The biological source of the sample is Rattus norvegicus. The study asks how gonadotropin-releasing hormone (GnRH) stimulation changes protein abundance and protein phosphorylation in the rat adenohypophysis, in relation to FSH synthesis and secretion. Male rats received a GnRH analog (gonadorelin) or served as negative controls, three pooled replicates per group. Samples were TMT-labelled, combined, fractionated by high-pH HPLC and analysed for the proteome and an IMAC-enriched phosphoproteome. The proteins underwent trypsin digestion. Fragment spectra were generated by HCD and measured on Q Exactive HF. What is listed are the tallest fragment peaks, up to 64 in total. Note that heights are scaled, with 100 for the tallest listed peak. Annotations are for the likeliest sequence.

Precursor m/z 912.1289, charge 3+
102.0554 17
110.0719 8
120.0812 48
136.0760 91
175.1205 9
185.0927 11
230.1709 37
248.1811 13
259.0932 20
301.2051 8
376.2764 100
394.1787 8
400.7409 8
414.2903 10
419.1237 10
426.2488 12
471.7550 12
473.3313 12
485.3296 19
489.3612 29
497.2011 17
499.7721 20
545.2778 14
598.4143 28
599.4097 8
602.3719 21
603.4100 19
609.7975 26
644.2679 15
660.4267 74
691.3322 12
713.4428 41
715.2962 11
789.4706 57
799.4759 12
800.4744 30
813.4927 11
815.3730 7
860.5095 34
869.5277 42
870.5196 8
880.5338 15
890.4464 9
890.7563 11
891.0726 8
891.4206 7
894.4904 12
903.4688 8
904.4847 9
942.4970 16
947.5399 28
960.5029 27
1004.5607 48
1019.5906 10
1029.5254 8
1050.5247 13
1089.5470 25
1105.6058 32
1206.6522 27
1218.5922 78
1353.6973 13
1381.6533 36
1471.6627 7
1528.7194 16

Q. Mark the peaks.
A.
376.28: y(1)+
136.08: imm(Y)
1218.59: b(9)+
660.43: y(4)+
789.47: y(5)+
1004.56: y(8)+
120.08: imm(F)
713.44: b(5)+
230.17: whole tag
1381.65: b(10)+
860.51: y(6)+
1105.61: y(9)+
800.47: b(6)+
489.36: y(2)+
598.41: b(4)+
947.54: y(7)+
960.50: b(7)+
1206.65: y(10)+
1089.55: b(8)+
259.09: internal-EE
485.33: b(3)+
603.41: y(3)+
102.06: imm(E)
942.50: b(7)-H2O+
1528.72: b(11)+
419.12: internal-C[Carbamidomethyl]EE
414.29: b(2)+
301.21: b(1)+

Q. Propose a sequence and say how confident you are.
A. [TMT6plex]-ALALDSC[Carbamidomethyl]EEYFTTGSAEGNIK[TMT6plex]
Reliability: firm

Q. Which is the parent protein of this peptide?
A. Dmx-like 2 (Dmxl2, F1M3W5), residues 2967 to 2987.

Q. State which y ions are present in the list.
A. y1, y2, y3, y4, y5, y6, y7, y8, y9 and y10.

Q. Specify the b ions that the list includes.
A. b1, b2, b3, b4, b5, b6, b7, b8, b9, b10 and b11.